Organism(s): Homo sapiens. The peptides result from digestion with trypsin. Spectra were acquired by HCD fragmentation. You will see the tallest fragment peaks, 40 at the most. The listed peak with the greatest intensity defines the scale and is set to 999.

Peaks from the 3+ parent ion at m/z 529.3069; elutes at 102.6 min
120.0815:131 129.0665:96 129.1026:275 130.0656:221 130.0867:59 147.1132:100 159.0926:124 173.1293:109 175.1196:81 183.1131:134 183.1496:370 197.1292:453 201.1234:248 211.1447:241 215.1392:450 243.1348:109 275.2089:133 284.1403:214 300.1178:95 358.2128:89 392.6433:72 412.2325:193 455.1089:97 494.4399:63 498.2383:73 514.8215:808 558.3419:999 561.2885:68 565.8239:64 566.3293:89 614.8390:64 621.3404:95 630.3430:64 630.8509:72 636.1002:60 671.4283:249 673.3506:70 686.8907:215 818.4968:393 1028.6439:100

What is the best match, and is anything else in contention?
EIISDPLFIPWKK
Match probability: 99%

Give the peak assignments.
immonium F 120.0815, y1-H2O 129.1026, y1-NH3 130.0867, y1 147.1132, immonium W 159.0926, IS-CO internal 173.1293, IS-H2O internal 183.1131, PL-CO internal 183.1496, IS internal 201.1234, PL internal 211.1447, a2 215.1392, b2 243.1348, y2 275.2089, PW internal 284.1403, SDP internal 300.1178, PLF internal 358.2128, y8(2+) 514.8215, y4 558.3419, y5 671.4283, y6 818.4968

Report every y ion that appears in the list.
y1, y2, y4, y5, y6 and y8.

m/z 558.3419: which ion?
The ion y4 gives the peak at m/z 558.3419; it corresponds to the last 4 residues (PWKK), charge 1+.

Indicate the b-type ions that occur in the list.
b2.